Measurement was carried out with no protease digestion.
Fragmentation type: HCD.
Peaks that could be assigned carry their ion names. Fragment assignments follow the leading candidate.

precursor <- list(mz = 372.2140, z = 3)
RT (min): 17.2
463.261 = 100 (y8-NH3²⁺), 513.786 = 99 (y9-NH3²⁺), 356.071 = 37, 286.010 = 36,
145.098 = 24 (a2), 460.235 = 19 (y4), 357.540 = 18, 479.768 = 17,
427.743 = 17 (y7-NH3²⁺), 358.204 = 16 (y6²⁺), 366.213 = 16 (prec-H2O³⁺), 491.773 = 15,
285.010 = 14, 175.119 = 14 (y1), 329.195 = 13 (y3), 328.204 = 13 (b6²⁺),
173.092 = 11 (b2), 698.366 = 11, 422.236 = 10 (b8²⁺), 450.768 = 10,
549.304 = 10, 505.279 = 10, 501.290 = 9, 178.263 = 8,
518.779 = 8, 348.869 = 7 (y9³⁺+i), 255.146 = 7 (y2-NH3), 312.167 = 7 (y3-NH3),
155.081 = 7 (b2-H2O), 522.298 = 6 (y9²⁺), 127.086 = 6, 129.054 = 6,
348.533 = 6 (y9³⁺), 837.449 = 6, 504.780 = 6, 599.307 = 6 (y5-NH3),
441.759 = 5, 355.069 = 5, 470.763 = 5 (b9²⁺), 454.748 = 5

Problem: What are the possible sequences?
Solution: ATARVRMGPR
P(correct): 99%